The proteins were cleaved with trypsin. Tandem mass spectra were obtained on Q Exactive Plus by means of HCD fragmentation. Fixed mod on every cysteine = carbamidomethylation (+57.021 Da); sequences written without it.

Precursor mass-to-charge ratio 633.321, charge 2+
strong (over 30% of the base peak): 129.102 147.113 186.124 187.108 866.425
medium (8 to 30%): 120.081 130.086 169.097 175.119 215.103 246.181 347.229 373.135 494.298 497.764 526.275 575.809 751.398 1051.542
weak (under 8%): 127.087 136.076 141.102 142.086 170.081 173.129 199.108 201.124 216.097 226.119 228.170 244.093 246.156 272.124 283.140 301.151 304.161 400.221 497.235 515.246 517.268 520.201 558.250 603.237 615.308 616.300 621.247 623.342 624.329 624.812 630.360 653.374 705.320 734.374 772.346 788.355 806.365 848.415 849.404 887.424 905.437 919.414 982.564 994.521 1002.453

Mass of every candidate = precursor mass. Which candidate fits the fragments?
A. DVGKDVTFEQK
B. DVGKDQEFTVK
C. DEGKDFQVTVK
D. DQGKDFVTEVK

B fits best.

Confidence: 99%
Peak assignments: [(120.081, "Imm-F"), (129.102, "y1-H2O"), (130.086, "y1-NH3"), (147.113, "y1"), (173.129, "int TV-CO"), (186.124, "int GK"), (187.108, "a2"), (201.124, "int TV"), (215.103, "b2"), (216.097, "int DQ-CO"), (228.170, "y2-H2O"), (244.093, "int DQ"), (246.181, "y2"), (272.124, "b3"), (301.151, "int GKD"), (347.229, "y3"), (373.135, "int DQE"), (400.221, "b4"), (494.298, "y4"), (497.235, "b5-H2O"), (497.764, "y8^2"), (515.246, "b5"), (517.268, "y9-H2O^2"), (520.201, "int DQEF"), (526.275, "y9^2"), (575.809, "y10^2"), (623.342, "y5"), (624.812, "precursor-NH3^2"), (734.374, "y6-NH3"), (751.398, "y6"), (772.346, "b7"), (848.415, "y7-H2O"), (849.404, "y7-NH3"), (866.425, "y7"), (919.414, "b8"), (994.521, "y8"), (1002.453, "b9-H2O"), (1051.542, "y9")]